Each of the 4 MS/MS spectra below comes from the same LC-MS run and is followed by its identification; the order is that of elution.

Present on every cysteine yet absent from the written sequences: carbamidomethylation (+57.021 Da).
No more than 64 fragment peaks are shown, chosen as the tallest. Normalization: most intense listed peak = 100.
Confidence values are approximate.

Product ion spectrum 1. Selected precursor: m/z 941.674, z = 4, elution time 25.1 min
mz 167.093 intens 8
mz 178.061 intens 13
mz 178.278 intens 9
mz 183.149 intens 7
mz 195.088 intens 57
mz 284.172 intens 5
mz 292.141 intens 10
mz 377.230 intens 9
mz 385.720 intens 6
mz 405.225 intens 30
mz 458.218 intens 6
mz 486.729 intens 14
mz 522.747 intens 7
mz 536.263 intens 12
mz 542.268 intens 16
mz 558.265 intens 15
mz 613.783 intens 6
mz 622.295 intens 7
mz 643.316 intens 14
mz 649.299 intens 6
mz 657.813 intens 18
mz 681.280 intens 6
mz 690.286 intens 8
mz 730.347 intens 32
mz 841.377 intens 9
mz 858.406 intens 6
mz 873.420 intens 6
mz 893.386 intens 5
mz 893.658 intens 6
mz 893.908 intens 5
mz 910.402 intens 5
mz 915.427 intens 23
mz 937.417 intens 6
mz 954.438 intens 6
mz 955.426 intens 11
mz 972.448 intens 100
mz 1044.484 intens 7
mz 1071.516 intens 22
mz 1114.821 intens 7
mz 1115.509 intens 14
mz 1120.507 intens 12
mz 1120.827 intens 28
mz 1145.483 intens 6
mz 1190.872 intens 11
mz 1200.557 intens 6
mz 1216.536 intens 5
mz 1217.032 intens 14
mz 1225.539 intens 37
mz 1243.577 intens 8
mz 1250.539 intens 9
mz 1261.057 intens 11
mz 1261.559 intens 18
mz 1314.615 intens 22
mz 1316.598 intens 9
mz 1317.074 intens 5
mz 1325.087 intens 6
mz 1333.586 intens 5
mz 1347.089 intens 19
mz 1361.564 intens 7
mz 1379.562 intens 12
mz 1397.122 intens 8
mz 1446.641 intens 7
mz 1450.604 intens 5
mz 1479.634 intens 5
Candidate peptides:
1. GHPLPENQGNAQAPCWGRSSSSTGSEVGGQSTGSNHK (90%)
PTMs: only the fixed ones
Elemental formula: C152H235N53O58S
Intensity explained: 74%
Bonds covered: 17 of 36
From protein: Trinucleotide repeat-containing gene 6B protein (TNRC6B, Q9UPQ9)
Order not fixed by the main ion series: G1-H2, P5-Q8, G9-N10, P14-S25, G33-N35, H36-K37
Marked peaks:
mz 167.093 intens 8 a2
mz 178.061 intens 13 none
mz 178.278 intens 9 none
mz 183.149 intens 7 none
mz 195.088 intens 57 b2
mz 284.172 intens 5 y2
mz 292.141 intens 10 b3
mz 377.230 intens 9 a4
mz 385.720 intens 6 none
mz 405.225 intens 30 b4
mz 458.218 intens 6 y9^2
mz 486.729 intens 14 y10^2
mz 522.747 intens 7 b10^2
mz 536.263 intens 12 y11^2
mz 542.268 intens 16 y5
mz 558.265 intens 15 b11^2
mz 613.783 intens 6 b12-17^2
mz 622.295 intens 7 b12^2
mz 643.316 intens 14 y6
mz 649.299 intens 6 b13-17^2
mz 657.813 intens 18 b13^2
mz 681.280 intens 6 none
mz 690.286 intens 8 none
mz 730.347 intens 32 y7
mz 841.377 intens 9 y8-17
mz 858.406 intens 6 y8
mz 873.420 intens 6 b8
mz 893.386 intens 5 none
mz 893.658 intens 6 none
mz 893.908 intens 5 none
mz 910.402 intens 5 none
mz 915.427 intens 23 y9
mz 937.417 intens 6 precursor-17^4
mz 954.438 intens 6 y10-18
mz 955.426 intens 11 y10-17
mz 972.448 intens 100 y10
mz 1044.484 intens 7 b10
mz 1071.516 intens 22 y11
mz 1114.821 intens 7 none
mz 1115.509 intens 14 none
mz 1120.507 intens 12 none
mz 1120.827 intens 28 none
mz 1145.483 intens 6 none
mz 1190.872 intens 11 none
mz 1200.557 intens 6 y12
mz 1216.536 intens 5 y24-18^2
mz 1217.032 intens 14 y24-17^2
mz 1225.539 intens 37 y24^2
mz 1243.577 intens 8 b12
mz 1250.539 intens 9 none
mz 1261.057 intens 11 y25^2
mz 1261.559 intens 18 y25^2+i
mz 1314.615 intens 22 b13
mz 1316.598 intens 9 none
mz 1317.074 intens 5 none
mz 1325.087 intens 6 y26^2
mz 1333.586 intens 5 none
mz 1347.089 intens 19 b26^2
mz 1361.564 intens 7 none
mz 1379.562 intens 12 none
mz 1397.122 intens 8 none
mz 1446.641 intens 7 none
mz 1450.604 intens 5 none
mz 1479.634 intens 5 none

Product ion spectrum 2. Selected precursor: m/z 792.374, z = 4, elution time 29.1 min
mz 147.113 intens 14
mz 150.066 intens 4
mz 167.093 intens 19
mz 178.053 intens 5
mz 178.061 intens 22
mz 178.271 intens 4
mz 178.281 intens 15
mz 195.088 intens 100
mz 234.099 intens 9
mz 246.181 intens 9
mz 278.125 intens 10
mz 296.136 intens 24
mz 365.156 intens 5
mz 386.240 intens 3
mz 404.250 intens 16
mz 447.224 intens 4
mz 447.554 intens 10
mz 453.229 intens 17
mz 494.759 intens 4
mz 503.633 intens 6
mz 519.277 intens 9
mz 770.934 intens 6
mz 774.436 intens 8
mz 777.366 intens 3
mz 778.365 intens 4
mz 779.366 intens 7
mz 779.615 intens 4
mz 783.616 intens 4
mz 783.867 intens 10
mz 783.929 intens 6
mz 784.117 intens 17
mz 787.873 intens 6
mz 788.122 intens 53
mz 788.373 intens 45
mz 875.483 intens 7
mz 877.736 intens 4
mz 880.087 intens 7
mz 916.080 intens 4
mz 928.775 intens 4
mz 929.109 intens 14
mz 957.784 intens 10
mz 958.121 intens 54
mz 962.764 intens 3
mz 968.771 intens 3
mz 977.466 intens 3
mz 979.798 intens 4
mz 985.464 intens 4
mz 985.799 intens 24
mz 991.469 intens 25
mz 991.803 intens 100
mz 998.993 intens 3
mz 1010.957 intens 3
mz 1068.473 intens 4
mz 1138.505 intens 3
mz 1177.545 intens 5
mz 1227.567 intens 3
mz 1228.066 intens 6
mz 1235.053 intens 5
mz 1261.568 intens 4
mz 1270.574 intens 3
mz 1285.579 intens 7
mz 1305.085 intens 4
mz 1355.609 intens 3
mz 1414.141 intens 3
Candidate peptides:
1. GHTSFVNSCYPARRGPQLVCTGSDDGTVK (90%)
PTMs: only the fixed ones
Elemental formula: C132H208N42O45S2
Intensity explained: 45%
Bonds covered: 9 of 28
Order not fixed by the main ion series: G1-H2, F5-L18, V19-T21, G22-D24, G26-T27
Marked peaks:
mz 147.113 intens 14 y1
mz 150.066 intens 4 none
mz 167.093 intens 19 a2
mz 178.053 intens 5 none
mz 178.061 intens 22 none
mz 178.271 intens 4 none
mz 178.281 intens 15 none
mz 195.088 intens 100 b2
mz 234.099 intens 9 none
mz 246.181 intens 9 y2
mz 278.125 intens 10 b3-18
mz 296.136 intens 24 b3
mz 365.156 intens 5 b4-18
mz 386.240 intens 3 y4-18
mz 404.250 intens 16 y4
mz 447.224 intens 4 none
mz 447.554 intens 10 none
mz 453.229 intens 17 none
mz 494.759 intens 4 none
mz 503.633 intens 6 none
mz 519.277 intens 9 y5
mz 770.934 intens 6 none
mz 774.436 intens 8 none
mz 777.366 intens 3 none
mz 778.365 intens 4 y8
mz 779.366 intens 7 none
mz 779.615 intens 4 none
mz 783.616 intens 4 none
mz 783.867 intens 10 none
mz 783.929 intens 6 none
mz 784.117 intens 17 none
mz 787.873 intens 6 precursor-18^4
mz 788.122 intens 53 precursor-17^4
mz 788.373 intens 45 precursor-17^4+i
mz 875.483 intens 7 none
mz 877.736 intens 4 none
mz 880.087 intens 7 none
mz 916.080 intens 4 none
mz 928.775 intens 4 y25^3
mz 929.109 intens 14 none
mz 957.784 intens 10 y26^3
mz 958.121 intens 54 none
mz 962.764 intens 3 none
mz 968.771 intens 3 none
mz 977.466 intens 3 none
mz 979.798 intens 4 none
mz 985.464 intens 4 none
mz 985.799 intens 24 none
mz 991.469 intens 25 y27^3
mz 991.803 intens 100 none
mz 998.993 intens 3 y19-17^2
mz 1010.957 intens 3 none
mz 1068.473 intens 4 none
mz 1138.505 intens 3 y11
mz 1177.545 intens 5 none
mz 1227.567 intens 3 none
mz 1228.066 intens 6 none
mz 1235.053 intens 5 none
mz 1261.568 intens 4 none
mz 1270.574 intens 3 none
mz 1285.579 intens 7 none
mz 1305.085 intens 4 none
mz 1355.609 intens 3 none
mz 1414.141 intens 3 none

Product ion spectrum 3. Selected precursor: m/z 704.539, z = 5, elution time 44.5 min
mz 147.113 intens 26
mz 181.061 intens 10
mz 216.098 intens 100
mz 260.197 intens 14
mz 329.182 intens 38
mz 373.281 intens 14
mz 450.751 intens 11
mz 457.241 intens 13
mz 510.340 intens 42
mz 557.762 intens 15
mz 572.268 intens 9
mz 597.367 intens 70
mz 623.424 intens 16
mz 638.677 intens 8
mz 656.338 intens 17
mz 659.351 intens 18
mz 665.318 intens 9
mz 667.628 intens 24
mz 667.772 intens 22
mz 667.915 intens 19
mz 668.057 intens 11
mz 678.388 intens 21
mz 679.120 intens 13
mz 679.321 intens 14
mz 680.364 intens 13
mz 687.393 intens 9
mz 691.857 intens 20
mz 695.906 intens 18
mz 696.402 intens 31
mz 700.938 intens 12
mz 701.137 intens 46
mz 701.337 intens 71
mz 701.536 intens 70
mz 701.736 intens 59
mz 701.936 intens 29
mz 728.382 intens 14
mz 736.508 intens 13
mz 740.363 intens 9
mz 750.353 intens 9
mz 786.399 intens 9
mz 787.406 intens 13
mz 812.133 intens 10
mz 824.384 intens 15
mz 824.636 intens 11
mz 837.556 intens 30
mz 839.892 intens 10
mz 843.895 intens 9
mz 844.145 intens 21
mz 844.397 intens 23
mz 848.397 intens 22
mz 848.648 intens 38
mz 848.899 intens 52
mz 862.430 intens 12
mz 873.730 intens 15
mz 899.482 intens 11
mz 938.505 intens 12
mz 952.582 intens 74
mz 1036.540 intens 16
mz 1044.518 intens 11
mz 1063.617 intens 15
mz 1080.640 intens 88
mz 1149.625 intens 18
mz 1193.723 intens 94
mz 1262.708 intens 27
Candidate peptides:
1. KPTTEGFTHDWMVFVRGPEQCDIQHFVEK (90%)
PTMs: only the fixed ones
Elemental formula: C158H232N42O46S2
Intensity explained: 24%
Bonds covered: 8 of 28
Order not fixed by the main ion series: K1-T8, H9-D10, V13-D22, H25-E28
Marked peaks:
mz 147.113 intens 26 y1
mz 181.061 intens 10 none
mz 216.098 intens 100 none
mz 260.197 intens 14 none
mz 329.182 intens 38 none
mz 373.281 intens 14 none
mz 450.751 intens 11 y7^2
mz 457.241 intens 13 none
mz 510.340 intens 42 none
mz 557.762 intens 15 b10^2
mz 572.268 intens 9 none
mz 597.367 intens 70 none
mz 623.424 intens 16 none
mz 638.677 intens 8 none
mz 656.338 intens 17 none
mz 659.351 intens 18 y5
mz 665.318 intens 9 none
mz 667.628 intens 24 none
mz 667.772 intens 22 none
mz 667.915 intens 19 none
mz 668.057 intens 11 none
mz 678.388 intens 21 none
mz 679.120 intens 13 none
mz 679.321 intens 14 none
mz 680.364 intens 13 none
mz 687.393 intens 9 none
mz 691.857 intens 20 none
mz 695.906 intens 18 none
mz 696.402 intens 31 none
mz 700.938 intens 12 precursor-18^5
mz 701.137 intens 46 precursor-17^5
mz 701.337 intens 71 precursor-17^5+i
mz 701.536 intens 70 precursor-17^5+2i
mz 701.736 intens 59 precursor-17^5+3i
mz 701.936 intens 29 none
mz 728.382 intens 14 none
mz 736.508 intens 13 none
mz 740.363 intens 9 y18^3
mz 750.353 intens 9 none
mz 786.399 intens 9 none
mz 787.406 intens 13 y6
mz 812.133 intens 10 none
mz 824.384 intens 15 none
mz 824.636 intens 11 none
mz 837.556 intens 30 none
mz 839.892 intens 10 none
mz 843.895 intens 9 none
mz 844.145 intens 21 none
mz 844.397 intens 23 none
mz 848.397 intens 22 none
mz 848.648 intens 38 none
mz 848.899 intens 52 none
mz 862.430 intens 12 b8
mz 873.730 intens 15 b22^3
mz 899.482 intens 11 none
mz 938.505 intens 12 none
mz 952.582 intens 74 none
mz 1036.540 intens 16 none
mz 1044.518 intens 11 y17^2
mz 1063.617 intens 15 none
mz 1080.640 intens 88 none
mz 1149.625 intens 18 none
mz 1193.723 intens 94 none
mz 1262.708 intens 27 none

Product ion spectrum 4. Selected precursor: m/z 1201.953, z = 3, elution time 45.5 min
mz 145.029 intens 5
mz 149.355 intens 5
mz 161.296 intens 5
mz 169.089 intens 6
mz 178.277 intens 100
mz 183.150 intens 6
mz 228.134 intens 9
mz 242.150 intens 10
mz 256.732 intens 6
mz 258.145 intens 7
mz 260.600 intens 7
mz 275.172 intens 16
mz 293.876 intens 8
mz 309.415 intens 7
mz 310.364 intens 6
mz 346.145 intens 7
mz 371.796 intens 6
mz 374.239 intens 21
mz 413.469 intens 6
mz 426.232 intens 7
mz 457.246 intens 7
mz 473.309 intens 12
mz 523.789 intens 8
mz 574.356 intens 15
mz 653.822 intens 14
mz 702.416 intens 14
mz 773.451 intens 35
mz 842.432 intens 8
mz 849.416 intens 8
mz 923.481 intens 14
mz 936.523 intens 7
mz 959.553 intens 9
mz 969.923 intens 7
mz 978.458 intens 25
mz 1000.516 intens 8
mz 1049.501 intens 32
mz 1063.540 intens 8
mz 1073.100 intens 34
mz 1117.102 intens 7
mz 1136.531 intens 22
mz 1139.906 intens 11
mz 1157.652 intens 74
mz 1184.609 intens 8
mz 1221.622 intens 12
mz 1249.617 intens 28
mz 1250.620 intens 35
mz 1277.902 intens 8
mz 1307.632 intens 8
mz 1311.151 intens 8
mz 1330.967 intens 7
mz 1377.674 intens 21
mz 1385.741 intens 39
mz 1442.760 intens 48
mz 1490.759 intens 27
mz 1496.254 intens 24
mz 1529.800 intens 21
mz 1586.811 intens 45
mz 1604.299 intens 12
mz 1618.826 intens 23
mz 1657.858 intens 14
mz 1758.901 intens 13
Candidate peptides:
1. SVRNYTQEASLGALQNLTAGSGPMPTSVAQTVVQK (99%)
PTMs: none
Elemental formula: C153H255N45O53S
Intensity explained: 65%
Bonds covered: 23 of 34
From protein: Plakophilin-2 (PKP2, Q99959)
Order not fixed by the main ion series: S1-Q7, N16-L17, P23-M24, P25-T26, S27-V28, Q34-K35
Marked peaks:
mz 145.029 intens 5 none
mz 149.355 intens 5 none
mz 161.296 intens 5 none
mz 169.089 intens 6 none
mz 178.277 intens 100 none
mz 183.150 intens 6 none
mz 228.134 intens 9 int(NL)
mz 242.150 intens 10 int(LQ)
mz 256.732 intens 6 none
mz 258.145 intens 7 y2-17
mz 260.600 intens 7 none
mz 275.172 intens 16 y2
mz 293.876 intens 8 none
mz 309.415 intens 7 none
mz 310.364 intens 6 none
mz 346.145 intens 7 none
mz 371.796 intens 6 none
mz 374.239 intens 21 y3
mz 413.469 intens 6 none
mz 426.232 intens 7 none
mz 457.246 intens 7 none
mz 473.309 intens 12 y4
mz 523.789 intens 8 none
mz 574.356 intens 15 y5
mz 653.822 intens 14 b12^2
mz 702.416 intens 14 y6
mz 773.451 intens 35 y7
mz 842.432 intens 8 none
mz 849.416 intens 8 b7
mz 923.481 intens 14 b17^2
mz 936.523 intens 7 none
mz 959.553 intens 9 y9
mz 969.923 intens 7 none
mz 978.458 intens 25 b8
mz 1000.516 intens 8 b19-18^2
mz 1049.501 intens 32 b9
mz 1063.540 intens 8 none
mz 1073.100 intens 34 none
mz 1117.102 intens 7 none
mz 1136.531 intens 22 b10
mz 1139.906 intens 11 none
mz 1157.652 intens 74 y11
mz 1184.609 intens 8 none
mz 1221.622 intens 12 a11
mz 1249.617 intens 28 b11
mz 1250.620 intens 35 b11+i
mz 1277.902 intens 8 none
mz 1307.632 intens 8 none
mz 1311.151 intens 8 none
mz 1330.967 intens 7 none
mz 1377.674 intens 21 b13
mz 1385.741 intens 39 y13
mz 1442.760 intens 48 y14
mz 1490.759 intens 27 b14
mz 1496.254 intens 24 none
mz 1529.800 intens 21 y15
mz 1586.811 intens 45 y16
mz 1604.299 intens 12 none
mz 1618.826 intens 23 b15
mz 1657.858 intens 14 y17
mz 1758.901 intens 13 y18

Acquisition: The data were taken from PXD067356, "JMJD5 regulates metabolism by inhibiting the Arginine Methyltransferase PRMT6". Species in the dataset: Homo sapiens and Mus musculus. Experimental condition: genotype: JMJD5 catalytically dead mutant. Digestion of the proteins employed trypsin. These are HCD spectra acquired on Orbitrap Fusion Lumos.